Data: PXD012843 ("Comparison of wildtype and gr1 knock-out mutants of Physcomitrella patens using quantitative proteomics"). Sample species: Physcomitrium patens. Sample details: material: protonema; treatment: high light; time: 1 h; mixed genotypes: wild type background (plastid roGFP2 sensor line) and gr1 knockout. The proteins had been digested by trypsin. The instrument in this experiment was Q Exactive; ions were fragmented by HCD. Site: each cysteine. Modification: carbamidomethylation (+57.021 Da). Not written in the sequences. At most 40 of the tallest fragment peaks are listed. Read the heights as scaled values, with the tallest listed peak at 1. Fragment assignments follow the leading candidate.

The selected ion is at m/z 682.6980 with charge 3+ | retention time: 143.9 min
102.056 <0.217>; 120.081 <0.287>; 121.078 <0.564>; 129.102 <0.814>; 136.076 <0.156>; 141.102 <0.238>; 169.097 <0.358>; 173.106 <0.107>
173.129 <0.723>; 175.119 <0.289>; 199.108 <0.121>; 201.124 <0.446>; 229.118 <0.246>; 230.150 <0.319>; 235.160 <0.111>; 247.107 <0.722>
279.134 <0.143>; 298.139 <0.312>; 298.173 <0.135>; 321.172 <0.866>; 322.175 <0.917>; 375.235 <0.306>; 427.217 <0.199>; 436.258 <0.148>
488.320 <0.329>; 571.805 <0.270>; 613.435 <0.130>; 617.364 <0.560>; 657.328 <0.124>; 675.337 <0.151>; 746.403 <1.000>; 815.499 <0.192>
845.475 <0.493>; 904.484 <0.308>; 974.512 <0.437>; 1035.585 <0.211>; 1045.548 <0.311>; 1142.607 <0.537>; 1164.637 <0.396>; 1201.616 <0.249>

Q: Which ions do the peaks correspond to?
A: immonium E = 102.056; immonium F = 120.081; y1+ = 175.119; b2+ = 230.150; internal PAE = 298.139; y3+ = 375.235; internal PTVE = 427.217; y4+ = 488.320; y10++ = 571.805; y5+ = 617.364; internal PTVEFT = 675.337; y6+ = 746.403; y7+ = 845.475; b8+ = 904.484; y8+ = 974.512; y9+ = 1045.548; y10+ = 1142.607; b11+ = 1201.616

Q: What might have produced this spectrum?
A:
1. TKPTVEFTPAEVEELTVR	99%

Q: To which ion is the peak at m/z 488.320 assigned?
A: m/z 488.320 = y4+; the last 4 residues (LTVR), charge 1+.

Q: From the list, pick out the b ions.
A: b2, b8 and b11.

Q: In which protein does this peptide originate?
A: malate dehydrogenase (PHYPA_018230, A0A2K1JH02), residues 283 to 300.

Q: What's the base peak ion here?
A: m/z 746.403 is identified as y6+, representing the last 6 residues (EELTVR), charge 1+.